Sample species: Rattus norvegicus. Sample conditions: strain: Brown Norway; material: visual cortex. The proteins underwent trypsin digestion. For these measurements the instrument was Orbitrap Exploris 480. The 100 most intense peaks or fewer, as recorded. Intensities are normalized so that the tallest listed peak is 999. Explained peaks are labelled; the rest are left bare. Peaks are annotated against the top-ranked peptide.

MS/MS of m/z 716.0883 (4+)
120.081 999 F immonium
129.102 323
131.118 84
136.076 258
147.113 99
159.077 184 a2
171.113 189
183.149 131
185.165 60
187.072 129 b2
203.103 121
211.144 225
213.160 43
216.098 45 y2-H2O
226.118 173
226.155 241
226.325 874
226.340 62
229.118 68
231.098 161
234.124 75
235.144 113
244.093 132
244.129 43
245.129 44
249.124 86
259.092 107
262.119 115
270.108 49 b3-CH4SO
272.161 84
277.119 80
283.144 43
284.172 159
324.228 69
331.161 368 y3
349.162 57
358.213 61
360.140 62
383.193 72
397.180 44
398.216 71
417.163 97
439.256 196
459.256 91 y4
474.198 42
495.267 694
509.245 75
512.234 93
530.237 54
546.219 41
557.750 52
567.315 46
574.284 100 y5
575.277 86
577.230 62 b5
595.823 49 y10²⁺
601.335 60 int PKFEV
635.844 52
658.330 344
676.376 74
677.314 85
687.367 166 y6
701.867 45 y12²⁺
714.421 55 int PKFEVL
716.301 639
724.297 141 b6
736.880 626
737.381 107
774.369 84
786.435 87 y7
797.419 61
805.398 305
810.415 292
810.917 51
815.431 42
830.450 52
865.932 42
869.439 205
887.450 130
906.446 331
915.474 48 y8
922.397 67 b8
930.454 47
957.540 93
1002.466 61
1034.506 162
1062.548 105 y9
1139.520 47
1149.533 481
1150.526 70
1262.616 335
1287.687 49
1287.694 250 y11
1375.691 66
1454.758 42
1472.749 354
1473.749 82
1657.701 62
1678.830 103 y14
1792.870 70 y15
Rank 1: GEM[Oxidation]DKFPTFNFEDPKFEVLDKPQS
Est. probability: 99%
Mods: oxidation on M3 | Calculated monoisotopic mass: 2860.3266 Da | Precursor error: -0.9 ppm | Matched intensity: 22% | Backbone bonds with an ion: 16 of 23 | Protein: ATP synthase peripheral stalk subunit F6, mitochondrial (Atp5pf, P21571) | Precursor neutral mass: 2860.324 Da
Looks chimeric with: LGTEEFPLIDQTFYPNHK, 3+, precursor 717.02. Ions: y1 147.113, b2 171.113, b3 272.161, y2 284.172, y3 398.216, y4 495.267, y5 658.330, b6 677.314, b7 774.369, y6 805.398, b8 887.450, y7 906.446, y8 1034.506, y9 1149.533, y10 1262.616, y11 1375.691, y12 1472.749